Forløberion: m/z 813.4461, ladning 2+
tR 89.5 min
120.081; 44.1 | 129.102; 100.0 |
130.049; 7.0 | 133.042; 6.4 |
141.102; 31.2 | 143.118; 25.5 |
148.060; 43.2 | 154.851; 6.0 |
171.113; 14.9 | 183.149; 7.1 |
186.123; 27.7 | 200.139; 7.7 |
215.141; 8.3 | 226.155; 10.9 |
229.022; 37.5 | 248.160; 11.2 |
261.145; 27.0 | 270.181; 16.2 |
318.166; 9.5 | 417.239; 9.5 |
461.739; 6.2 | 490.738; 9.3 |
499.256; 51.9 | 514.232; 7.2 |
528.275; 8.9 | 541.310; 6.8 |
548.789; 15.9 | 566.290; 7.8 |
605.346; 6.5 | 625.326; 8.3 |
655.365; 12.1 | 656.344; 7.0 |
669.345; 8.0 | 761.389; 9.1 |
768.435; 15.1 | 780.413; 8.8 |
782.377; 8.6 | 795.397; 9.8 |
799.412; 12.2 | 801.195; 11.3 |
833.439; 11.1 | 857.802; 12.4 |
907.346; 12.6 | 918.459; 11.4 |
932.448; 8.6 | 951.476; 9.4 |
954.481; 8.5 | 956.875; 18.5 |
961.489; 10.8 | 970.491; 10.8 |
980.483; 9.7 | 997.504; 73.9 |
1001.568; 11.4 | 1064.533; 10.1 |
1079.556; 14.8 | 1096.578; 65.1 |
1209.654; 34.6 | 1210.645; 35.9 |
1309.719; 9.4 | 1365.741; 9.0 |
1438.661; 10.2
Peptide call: [Carbamidomethyl]-KLNQNLNDVLVGLE
Est. probability: 0.45
Other candidates: K[Carbamidomethyl]LNQNLNDVLVGLE - 0.30
Precursor neutral mass: 1624.878 Da
Marked peaks (best match): 130.049 is y(1)-H2O, 143.118 is GL-CO internal, 148.060 is y(1), 171.113 is GL internal, 186.123 is b(1), 261.145 is y(2), 270.181 is LVG internal, 318.166 is y(3), 417.239 is y(4), 490.738 is b(8)-NH3++, 499.256 is b(8)++, 541.310 is b(4), 548.789 is b(9)++, 768.435 is b(6), 980.483 is b(8)-NH3, 997.504 is b(8), 1079.556 is b(9)-NH3, 1096.578 is b(9), 1209.654 is b(10), 1365.741 is b(12)

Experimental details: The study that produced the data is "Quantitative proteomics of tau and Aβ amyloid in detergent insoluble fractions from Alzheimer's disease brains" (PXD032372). The material is from Homo sapiens. Sample conditions: material: frontal cortex; clinical group: Alzheimer's disease. Peptides were produced with Lys-N as the protease. Precursors were fragmented using HCD; instrument: Orbitrap Eclipse.